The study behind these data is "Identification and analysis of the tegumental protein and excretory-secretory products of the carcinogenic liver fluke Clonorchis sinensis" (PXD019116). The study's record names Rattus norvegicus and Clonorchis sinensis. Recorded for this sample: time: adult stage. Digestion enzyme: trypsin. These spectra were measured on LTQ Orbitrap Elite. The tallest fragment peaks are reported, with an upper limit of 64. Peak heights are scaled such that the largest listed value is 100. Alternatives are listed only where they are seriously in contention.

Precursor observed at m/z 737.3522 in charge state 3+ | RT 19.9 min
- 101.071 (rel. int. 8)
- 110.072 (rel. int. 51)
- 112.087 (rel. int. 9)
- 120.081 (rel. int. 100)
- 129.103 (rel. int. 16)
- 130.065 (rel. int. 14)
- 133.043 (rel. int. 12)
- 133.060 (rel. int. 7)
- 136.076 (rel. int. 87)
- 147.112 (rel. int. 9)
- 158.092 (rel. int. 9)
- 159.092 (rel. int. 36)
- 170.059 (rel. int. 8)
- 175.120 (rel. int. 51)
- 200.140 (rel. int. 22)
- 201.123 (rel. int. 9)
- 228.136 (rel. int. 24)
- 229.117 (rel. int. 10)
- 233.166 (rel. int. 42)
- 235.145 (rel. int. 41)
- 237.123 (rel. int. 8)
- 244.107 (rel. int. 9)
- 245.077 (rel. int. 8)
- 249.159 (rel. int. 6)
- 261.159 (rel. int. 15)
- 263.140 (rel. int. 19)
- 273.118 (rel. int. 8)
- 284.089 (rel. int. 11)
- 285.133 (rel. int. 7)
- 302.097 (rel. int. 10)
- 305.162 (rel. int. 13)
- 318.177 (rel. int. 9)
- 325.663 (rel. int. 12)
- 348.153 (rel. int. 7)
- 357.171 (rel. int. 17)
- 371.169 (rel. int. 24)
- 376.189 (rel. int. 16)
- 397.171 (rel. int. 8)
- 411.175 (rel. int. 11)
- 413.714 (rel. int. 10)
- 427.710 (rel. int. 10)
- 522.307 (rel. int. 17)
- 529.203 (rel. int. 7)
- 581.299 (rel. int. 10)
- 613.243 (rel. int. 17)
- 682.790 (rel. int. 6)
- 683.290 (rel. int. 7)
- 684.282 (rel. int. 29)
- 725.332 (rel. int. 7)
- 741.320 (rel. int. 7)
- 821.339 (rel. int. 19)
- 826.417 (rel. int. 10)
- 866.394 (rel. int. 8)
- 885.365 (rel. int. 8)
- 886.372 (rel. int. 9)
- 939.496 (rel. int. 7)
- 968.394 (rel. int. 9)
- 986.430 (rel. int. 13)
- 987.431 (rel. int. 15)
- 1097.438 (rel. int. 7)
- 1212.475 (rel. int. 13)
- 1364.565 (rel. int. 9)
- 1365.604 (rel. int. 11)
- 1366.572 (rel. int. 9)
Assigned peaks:
y1 175.12
y6 725.33
y7 885.37
y8 986.43
y12 1364.57
y12²⁺ 682.79
b2 263.14
y1-NH3 158.09
y8-H2O 968.39
a2 235.15
Imm-Q 101.07
Imm-H 110.07
Imm-R-NH3 112.09
Imm-C(cam) 133.04
Imm-Y 136.08
y12²⁺ isotope 683.29
y8 isotope 987.43
Proposed sequence: VYINLDQPGSHTC(cam)GYC(cam)GLR
Confidence: probable
Formula: C94H144N28O30S2 | Monoisotopic mass: 2209.0045 Da | Precursor error: +13.7 ppm | Share of listed intensity explained: 34% | Cleavages seen: 6 of 18 | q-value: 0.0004 | From protein: NADH dehydrogenase [ubiquinone] iron-sulfur protein 6, mitochondrial (CSKR_202349, A0A8T1MW07) | Position in protein: 92-110